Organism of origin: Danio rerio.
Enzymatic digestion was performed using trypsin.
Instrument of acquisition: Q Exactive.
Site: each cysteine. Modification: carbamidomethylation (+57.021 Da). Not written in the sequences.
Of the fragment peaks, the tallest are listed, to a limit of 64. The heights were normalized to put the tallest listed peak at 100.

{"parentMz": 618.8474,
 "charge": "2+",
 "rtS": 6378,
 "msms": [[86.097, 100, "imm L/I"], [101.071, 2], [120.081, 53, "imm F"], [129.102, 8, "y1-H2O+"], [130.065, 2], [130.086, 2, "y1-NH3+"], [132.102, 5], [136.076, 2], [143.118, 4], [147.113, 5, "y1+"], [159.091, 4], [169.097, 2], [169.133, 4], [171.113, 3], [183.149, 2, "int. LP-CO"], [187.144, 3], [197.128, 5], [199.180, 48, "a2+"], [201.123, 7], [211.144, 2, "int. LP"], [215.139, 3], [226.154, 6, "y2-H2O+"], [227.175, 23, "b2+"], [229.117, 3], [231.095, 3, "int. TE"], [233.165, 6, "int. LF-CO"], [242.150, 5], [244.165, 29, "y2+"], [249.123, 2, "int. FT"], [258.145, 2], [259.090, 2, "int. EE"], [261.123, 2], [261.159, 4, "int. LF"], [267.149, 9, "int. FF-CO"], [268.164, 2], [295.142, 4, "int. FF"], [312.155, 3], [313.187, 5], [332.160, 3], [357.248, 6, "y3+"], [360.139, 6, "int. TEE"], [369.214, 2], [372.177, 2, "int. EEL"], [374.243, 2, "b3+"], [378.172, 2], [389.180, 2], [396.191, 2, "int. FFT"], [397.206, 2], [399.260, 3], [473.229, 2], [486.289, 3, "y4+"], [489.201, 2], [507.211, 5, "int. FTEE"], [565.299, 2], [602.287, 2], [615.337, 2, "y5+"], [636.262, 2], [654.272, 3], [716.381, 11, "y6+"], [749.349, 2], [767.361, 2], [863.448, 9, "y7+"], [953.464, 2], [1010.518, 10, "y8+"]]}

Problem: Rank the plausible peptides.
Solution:
  LLFFTEELPK 0.99

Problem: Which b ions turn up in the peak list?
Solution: b2 and b3.

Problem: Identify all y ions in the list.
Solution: y1, y2, y3, y4, y5, y6, y7 and y8.

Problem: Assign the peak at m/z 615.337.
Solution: Assignment for m/z 615.337: y5+, i.e. the last 5 residues (EELPK), charge 1+.